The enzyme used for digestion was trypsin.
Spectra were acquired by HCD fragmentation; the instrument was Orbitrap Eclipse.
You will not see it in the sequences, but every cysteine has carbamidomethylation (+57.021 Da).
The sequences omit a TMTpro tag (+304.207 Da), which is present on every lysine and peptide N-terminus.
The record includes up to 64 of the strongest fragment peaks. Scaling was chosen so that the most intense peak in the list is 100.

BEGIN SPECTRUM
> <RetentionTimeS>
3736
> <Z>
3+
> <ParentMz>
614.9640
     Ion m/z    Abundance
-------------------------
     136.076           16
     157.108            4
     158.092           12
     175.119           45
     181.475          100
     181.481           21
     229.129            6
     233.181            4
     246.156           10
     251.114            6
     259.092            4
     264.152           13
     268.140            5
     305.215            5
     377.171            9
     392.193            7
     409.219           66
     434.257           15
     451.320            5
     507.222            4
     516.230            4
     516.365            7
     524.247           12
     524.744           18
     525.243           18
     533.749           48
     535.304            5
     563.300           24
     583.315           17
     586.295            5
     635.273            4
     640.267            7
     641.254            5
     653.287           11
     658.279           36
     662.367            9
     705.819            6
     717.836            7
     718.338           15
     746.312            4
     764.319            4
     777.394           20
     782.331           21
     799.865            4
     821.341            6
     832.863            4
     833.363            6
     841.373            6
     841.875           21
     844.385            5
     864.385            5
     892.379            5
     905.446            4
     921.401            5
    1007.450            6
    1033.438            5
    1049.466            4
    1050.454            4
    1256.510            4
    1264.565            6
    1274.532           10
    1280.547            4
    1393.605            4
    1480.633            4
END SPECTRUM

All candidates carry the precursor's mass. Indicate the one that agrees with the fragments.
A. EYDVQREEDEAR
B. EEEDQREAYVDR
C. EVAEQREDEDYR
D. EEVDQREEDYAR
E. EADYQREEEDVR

Option D. Matched fragment ions of the b and y series: 3 for A, 3 for B, 2 for C, 13 for D and 2 for E.

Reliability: near certain
Fragment ions: y3 = 409.219, y8²⁺ = 533.749, y1 = 175.119, b2 = 563.300, y6 = 782.331, b4 = 777.394, y8-H2O²⁺ iso1 = 525.243, y8-H2O²⁺ = 524.744, immonium Y = 136.076, b1 = 434.257, y4 = 524.247, y1-NH3 = 158.092, y5 = 653.287, y2 = 246.156, b3 = 662.367, y3-NH3 = 392.193, b9²⁺ = 717.836, y2-NH3 = 229.129, cleaved tag = 305.215, a2 = 535.304, y7-NH3 = 921.401, int(EE) = 259.092, y8-NH3 = 1049.466, y4-NH3 = 507.222, y1-H2O = 157.108, y5-H2O = 635.273, y6-H2O = 764.319, b5 = 905.446